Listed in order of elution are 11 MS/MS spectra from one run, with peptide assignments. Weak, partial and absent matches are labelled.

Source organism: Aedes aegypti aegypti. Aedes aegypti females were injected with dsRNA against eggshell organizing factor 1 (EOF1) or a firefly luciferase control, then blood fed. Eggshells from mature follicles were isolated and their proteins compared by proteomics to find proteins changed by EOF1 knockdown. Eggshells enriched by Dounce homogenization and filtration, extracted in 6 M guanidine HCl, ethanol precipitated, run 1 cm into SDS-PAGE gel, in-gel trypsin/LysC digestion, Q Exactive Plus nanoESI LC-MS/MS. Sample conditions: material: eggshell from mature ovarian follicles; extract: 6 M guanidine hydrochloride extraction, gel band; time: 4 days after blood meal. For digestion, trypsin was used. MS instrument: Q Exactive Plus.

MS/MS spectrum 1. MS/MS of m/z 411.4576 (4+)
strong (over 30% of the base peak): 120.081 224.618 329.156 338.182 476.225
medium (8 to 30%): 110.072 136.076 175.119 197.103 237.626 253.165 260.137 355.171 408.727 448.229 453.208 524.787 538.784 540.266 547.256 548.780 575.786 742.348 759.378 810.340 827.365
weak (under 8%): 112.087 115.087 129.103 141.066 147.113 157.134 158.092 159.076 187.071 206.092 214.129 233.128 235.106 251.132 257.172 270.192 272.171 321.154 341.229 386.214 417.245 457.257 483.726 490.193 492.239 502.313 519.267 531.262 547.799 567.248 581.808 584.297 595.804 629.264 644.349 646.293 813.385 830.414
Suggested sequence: GRDFALRPYNDYR, 99%
Chemical formula: C73H107N23O21 | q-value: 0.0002 | Precursor neutral mass: 1641.801 Da
Fragment matches: y2 338.182; imm F 120.081; b3 329.156; b4 476.225; y1 175.119; y8-NH3²⁺ 540.266; imm Y 136.076; y8²⁺ 548.780; b9²⁺ 538.784; y3 453.208; a4 448.229; b7²⁺ 408.727; b5 547.256; b2-NH3 197.103; y6-NH3 810.340; y9-NH3²⁺ 575.786; y6 827.365; b10²⁺ 595.804; internal LR 270.192; imm R-NH3 112.087; y9²⁺ 584.297; b2 214.129; y7²⁺ 492.239; a5 519.267; y1-NH3 158.092; y7-NH3²⁺ 483.726; y2-NH3 321.154; b8²⁺ 457.257; internal PYND 490.193; y4 567.248; internal ALR 341.229

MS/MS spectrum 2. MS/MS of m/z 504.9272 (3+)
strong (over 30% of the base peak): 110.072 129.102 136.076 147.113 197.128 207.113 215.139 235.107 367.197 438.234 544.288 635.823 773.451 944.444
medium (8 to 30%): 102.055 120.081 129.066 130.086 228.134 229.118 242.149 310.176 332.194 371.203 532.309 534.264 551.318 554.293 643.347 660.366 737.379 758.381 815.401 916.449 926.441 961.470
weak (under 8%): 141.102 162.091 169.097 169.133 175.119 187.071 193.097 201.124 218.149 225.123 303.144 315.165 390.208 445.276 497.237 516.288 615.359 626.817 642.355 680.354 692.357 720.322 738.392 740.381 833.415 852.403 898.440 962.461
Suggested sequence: EIYRVDGEIAGYK, 99%
Chemical formula: C68H105N17O22 | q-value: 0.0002 | Precursor neutral mass: 1511.760 Da
Fragment matches: imm Y 136.076; y4 438.234; b4-H2O 544.288; b8-H2O 944.444; y1 147.113; y11²⁺ 635.823; y1-H2O 129.102; y3 367.197; a2 215.139; y5 551.318; b7-H2O 815.401; y1-NH3 130.086; y2 310.176; a1 102.055; b6-H2O 758.381; internal RVD 371.203; y7 737.379; internal IAG 242.149; y10²⁺ 554.293; internal YRVD 534.264; internal AG 129.066; y8 852.403; b8 962.461; internal GE 187.071; b2-H2O 225.123; y11-H2O²⁺ 626.817; b7 833.415; y6 680.354

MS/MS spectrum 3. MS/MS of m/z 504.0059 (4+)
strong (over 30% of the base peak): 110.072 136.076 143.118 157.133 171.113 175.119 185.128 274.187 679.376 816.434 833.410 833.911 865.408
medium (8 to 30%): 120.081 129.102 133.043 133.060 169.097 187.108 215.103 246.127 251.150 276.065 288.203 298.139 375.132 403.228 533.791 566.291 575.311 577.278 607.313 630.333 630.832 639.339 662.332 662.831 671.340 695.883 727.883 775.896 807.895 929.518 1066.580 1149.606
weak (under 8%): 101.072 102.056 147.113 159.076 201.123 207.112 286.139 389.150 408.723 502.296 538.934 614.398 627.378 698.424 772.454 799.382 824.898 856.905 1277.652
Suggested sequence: IAVDC[Carbamidomethyl]LQM[Oxidation]HLHLYEVR, 99%
Chemical formula: C88H141N25O25S2 | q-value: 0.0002 | Precursor neutral mass: 2011.994 Da
Fragment matches: internal AV-CO 143.118; a2 157.133; y6 816.434; y2 274.187; b2 185.128; y13-CH4SO²⁺ iso1 833.911; y13²⁺ 865.408; imm H 110.072; y13-CH4SO²⁺ 833.410; y5 679.376; y1 175.119; imm Y 136.076; internal AV 171.113; internal DC[Carbamidomethyl] 276.065; y4 566.291; y10-NH3²⁺ 662.831; y11²⁺ 727.883; y7 929.518; y11-CH4SO²⁺ 695.883; y10²⁺ 671.340; y12-CH4SO²⁺ 775.896; y8 1066.580; y8²⁺ 533.791; y12²⁺ 807.895; y9-CH4SO²⁺ 575.311; internal VDC[Carbamidomethyl] 375.132; y10-H2O²⁺ 662.332; y9²⁺ 607.313; y3 403.228; imm C(cam) 133.043; internal VD 215.103; internal VD-CO 187.108; y10-CH4SO²⁺ 639.339; y13³⁺ 577.278; internal HL 251.150; y13-NH3²⁺ 856.905; y6²⁺ 408.723; y12-NH3²⁺ 799.382; imm Q 101.072; internal AVD 286.139; internal DC[Carbamidomethyl]L 389.150; y12³⁺ 538.934; imm E 102.056

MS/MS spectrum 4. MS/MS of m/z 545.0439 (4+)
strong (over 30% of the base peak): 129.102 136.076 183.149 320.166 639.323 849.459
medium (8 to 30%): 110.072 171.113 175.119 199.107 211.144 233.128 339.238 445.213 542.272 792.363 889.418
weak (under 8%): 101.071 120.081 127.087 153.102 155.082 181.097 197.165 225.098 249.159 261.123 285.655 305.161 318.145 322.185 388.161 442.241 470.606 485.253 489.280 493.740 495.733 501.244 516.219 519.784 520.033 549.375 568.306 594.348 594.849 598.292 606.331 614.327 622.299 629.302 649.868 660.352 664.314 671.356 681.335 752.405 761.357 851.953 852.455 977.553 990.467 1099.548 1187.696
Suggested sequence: TPYLSHYQPIKPLPGYFR, 99%
Chemical formula: C106H153N25O25 | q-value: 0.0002 | Precursor neutral mass: 2176.146 Da
Fragment matches: y5 639.323; y7 849.459; imm Y 136.076; y5²⁺ 320.166; internal PI-CO 183.149; y4 542.272; a2 171.113; internal PY-CO 233.128; internal PI 211.144; internal PIK 339.238; imm H 110.072; b2 199.107; y1 175.119; internal PY 261.123; y14²⁺ iso1 852.455; internal PG 155.082; internal SH 225.098; y8 977.553; y11-NH3²⁺ 649.868; y6 752.405; b6-H2O 681.335; y3 485.253; b8²⁺ 495.733; y10 1187.696; b2-H2O 181.097; internal PYLSHY 761.357; y10²⁺ iso1 594.849; internal PYLSH 598.292; internal PIKPL 549.375; y8²⁺ 489.280; internal SHYQ 516.219; y5-NH3 622.299; b8 990.467; internal PGY 318.145; y10²⁺ 594.348; imm Q 101.071; y16³⁺ 660.352; y14²⁺ 851.953; internal YLSH 501.244; internal PG-CO 127.087; y17⁴⁺ 519.784; y17⁴⁺ iso1 520.033; imm F 120.081; internal SHY 388.161; y14³⁺ 568.306; y2-NH3 305.161; y2 322.185

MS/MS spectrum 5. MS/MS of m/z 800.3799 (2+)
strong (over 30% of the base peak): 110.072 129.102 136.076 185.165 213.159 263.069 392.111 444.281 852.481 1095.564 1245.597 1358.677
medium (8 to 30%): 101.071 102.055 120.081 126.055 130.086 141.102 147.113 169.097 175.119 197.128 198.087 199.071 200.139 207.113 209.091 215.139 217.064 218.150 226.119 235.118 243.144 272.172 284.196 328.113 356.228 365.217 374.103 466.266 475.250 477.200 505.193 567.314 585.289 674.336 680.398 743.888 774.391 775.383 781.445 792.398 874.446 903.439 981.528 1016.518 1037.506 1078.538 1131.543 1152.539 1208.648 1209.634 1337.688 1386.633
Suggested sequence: M[Oxidation]DEINEATLTTFAK, 99%
Chemical formula: C68H110N16O26S | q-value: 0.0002 | Precursor neutral mass: 1598.745 Da
Fragment matches: b3 392.111; b2 263.069; y10 1095.564; y1-H2O 129.102; y8 852.481; imm F 120.081; y5 567.314; y2 218.150; y11 1208.648; y4 466.266; b2-CH4SO 199.071; y1 147.113; b3-CH4SO 328.113; y7 781.445; y9 981.528; y6 680.398; y3 365.217; y1-NH3 130.086; y10-NH3 1078.538; internal TL-H2O 197.128; imm E 102.055; internal TL 215.139; b4 505.193; b3-H2O 374.103; y2-H2O 200.139; a4 477.200; y12 1337.688

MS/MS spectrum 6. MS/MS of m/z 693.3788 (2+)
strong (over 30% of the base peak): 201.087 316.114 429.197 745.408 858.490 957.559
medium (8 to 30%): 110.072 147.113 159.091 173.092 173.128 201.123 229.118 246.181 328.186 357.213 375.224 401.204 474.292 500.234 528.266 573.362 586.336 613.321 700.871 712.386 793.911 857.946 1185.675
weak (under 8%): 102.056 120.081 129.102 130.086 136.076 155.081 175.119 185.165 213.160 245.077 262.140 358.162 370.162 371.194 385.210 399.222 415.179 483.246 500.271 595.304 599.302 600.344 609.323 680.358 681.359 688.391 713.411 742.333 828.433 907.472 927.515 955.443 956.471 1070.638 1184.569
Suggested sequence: AEDLVIGDVVEVK, 99%
Chemical formula: C61H104N14O22 | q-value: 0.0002 | Precursor neutral mass: 1384.743 Da
Fragment matches: b3 316.114; y8 858.490; y7 745.408; y9 957.559; b2 201.087; b4 429.197; a4 401.204; a2 173.092; internal DL 229.118; internal DLV 328.186; b5 528.266; y3 375.224; internal DL-CO 201.123; y5 573.362; y4 474.292; y1 147.113; y2 246.181; y11 1185.675; y3-H2O 357.213; a5 500.271; internal ED 245.077; y1-H2O 129.102; internal GDVV 371.194; y6 688.391; internal LV 213.160; internal VIGD 385.210; internal EDL 358.162; y1-NH3 130.086; b7-H2O 680.358; imm E 102.056; y10 1070.638; internal LV-CO 185.165

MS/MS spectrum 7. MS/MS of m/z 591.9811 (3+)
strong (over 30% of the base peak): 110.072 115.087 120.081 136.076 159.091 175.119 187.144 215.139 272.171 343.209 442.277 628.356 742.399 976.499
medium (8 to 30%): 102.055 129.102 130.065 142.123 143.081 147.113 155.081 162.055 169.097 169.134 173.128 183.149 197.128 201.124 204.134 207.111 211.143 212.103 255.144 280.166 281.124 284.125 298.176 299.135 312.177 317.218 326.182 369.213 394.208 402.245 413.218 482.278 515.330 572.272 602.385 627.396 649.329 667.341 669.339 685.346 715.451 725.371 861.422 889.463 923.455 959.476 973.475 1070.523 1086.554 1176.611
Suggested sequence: ITTAPNSISFNWVAPR, 99%
Chemical formula: C81H124N22O23 | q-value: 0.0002 | Precursor neutral mass: 1772.921 Da
Fragment matches: imm F 120.081; y8 976.499; y4 442.277; y3 343.209; imm W 159.091; y5 628.356; y2 272.171; y6 742.399; y1 175.119; a2 187.144; b2 215.139; internal PN 212.103; internal PNS 299.135; y2-NH3 255.144; y7 889.463; y8-NH3 959.476; internal PNS-H2O 281.124; b3-H2O 298.176; b2-H2O 197.128; b7-H2O 667.341; b7 685.346; b4-H2O 369.213; internal AP 169.097; internal SI 201.124; y6-NH3 725.371; internal SI-CO 173.128; y3-NH3 326.182; y10 1176.611

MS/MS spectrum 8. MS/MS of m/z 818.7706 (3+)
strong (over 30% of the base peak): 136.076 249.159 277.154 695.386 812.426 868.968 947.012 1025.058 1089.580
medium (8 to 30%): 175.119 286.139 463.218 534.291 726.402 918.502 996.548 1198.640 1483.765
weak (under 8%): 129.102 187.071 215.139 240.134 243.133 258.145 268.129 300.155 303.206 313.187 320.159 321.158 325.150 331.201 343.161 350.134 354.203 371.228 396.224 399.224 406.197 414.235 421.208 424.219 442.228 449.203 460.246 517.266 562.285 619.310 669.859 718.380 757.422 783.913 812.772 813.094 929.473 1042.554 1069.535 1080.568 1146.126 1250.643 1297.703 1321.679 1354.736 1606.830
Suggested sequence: YLEGVGVIGDIATSIRDPIFYR, 99%
Chemical formula: C113H176N28O33 | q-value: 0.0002 | Precursor neutral mass: 2453.290 Da
Fragment matches: y17²⁺ 947.012; y5 695.386; a2 249.159; imm Y 136.076; y20²⁺ 1089.580; y19²⁺ 1025.058; y15²⁺ 868.968; b2 277.154; y14²⁺ 812.426; y12²⁺ 726.402; y18²⁺ 996.548; y16²⁺ 918.502; a5 534.291; y1 175.119; b4 463.218; internal EGV 286.139; b3 406.197; internal EG 187.071; y20-H2O²⁺ 1080.568; internal LE 243.133; internal LEG 300.155; y13²⁺ 783.913; y21²⁺ 1146.126; internal LEGV 399.224; b5 562.285; internal EGV-H2O 268.129; y14-NH3 1606.830; b7 718.380; internal EGVG 343.161; precursor-NH3³⁺ 813.094; b6 619.310; y11²⁺ 669.859; precursor-H2O³⁺ 812.772; y2-NH3 321.158; y11-NH3 1321.679; internal LE-CO 215.139; y10-NH3 1250.643; internal GVGV 313.187

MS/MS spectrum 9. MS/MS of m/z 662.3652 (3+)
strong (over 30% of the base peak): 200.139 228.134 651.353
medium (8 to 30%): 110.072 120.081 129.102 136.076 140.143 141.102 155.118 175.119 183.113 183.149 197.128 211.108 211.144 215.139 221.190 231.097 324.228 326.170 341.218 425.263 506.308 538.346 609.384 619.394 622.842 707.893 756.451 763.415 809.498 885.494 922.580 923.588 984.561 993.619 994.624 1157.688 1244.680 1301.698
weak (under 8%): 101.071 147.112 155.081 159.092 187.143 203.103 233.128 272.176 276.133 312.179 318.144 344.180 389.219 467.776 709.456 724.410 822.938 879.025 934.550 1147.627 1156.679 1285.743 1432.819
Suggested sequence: NILTEIGPYVEHLFIAR, 99%
Chemical formula: C93H145N23O25 | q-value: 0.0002 | Precursor neutral mass: 1984.074 Da
Fragment matches: a2 200.139; b2 228.134; y11²⁺ 651.353; imm F 120.081; y11 1301.698; imm Y 136.076; y7 885.494; y1 175.119; y10²⁺ 622.842; y10 1244.680; y6 756.451; imm H 110.072; y12²⁺ 707.893; internal TE 231.097; internal LTE-H2O 326.170; internal LT-H2O 197.128; b3 341.218; internal LT 215.139; y8 984.561; y4 506.308; b2-NH3 211.108; y5 619.394; y13-H2O²⁺ 763.415; y9 1147.627; internal GPY 318.144; internal LTE 344.180; y14²⁺ 822.938; internal TE-CO 203.103; internal GP 155.081; internal LT-CO 187.143
Likely also present: LNPLLFQYALTVALLHR (3+), giving y2 312.179; y3 425.263; y4 538.346; y5 609.384; y7 809.498; y8 922.580; y9 993.619; y10 1156.679

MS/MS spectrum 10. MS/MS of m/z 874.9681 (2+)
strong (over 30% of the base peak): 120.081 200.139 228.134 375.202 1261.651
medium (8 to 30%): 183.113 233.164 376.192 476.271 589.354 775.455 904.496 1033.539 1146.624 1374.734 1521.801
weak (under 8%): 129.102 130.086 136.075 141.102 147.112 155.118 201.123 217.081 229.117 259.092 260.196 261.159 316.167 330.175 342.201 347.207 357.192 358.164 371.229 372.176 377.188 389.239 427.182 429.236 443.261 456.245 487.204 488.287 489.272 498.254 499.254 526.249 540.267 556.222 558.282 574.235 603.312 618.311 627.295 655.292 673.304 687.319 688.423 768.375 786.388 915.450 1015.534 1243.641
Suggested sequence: NIFIDLEESVISELK, 99%
Chemical formula: C79H129N17O27 | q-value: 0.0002 | Precursor neutral mass: 1747.922 Da
Fragment matches: a2 200.139; b2 228.134; b3 375.202; imm F 120.081; y11 1261.651; y4 476.271; y13 1521.801; y9 1033.539; y12 1374.734; internal IF-CO 233.164; y5 589.354; y8 904.496; y7 775.455; y10 1146.624; internal IS-H2O 183.113; y2 260.196; internal IF 261.159; y6 688.423; y1 147.112; b5 603.312; internal IDL 342.201; internal ID 229.117; y1-H2O 129.102; internal IS 201.123; b4 488.287; internal IFID 489.272; a3 347.207; b3-H2O 357.192; internal DLEE 487.204; y3 389.239; y11-H2O 1243.641; y3-H2O 371.229; y9-H2O 1015.534; y1-NH3 130.086; internal ES 217.081; internal LEE 372.176; internal ESVI 429.236; internal EE 259.092

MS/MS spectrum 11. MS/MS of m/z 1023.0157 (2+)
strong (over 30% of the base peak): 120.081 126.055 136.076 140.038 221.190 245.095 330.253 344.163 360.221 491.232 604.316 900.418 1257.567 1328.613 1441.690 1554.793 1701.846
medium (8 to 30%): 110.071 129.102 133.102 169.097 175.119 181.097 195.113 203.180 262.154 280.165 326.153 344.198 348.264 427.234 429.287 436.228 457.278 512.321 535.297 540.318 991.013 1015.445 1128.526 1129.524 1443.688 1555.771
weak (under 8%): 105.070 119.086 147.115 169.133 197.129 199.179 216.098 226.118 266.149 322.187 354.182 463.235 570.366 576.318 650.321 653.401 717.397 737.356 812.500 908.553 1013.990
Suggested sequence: [Acetyl]-M[Oxidation]ISVAM[Oxidation]YSRKSLGQMLR, 35%; or M[Oxidation]ISVAM[Oxidation]YSRK[Acetyl]SLGQMLR, 25%
Precursor neutral mass: 2044.017 Da
Fragment matches, assuming the first: b11 1328.613; b12 1441.690; imm Y 136.076; y5 604.316; y1 175.119; precursor-CH4SO²⁺ 991.013; y6 717.397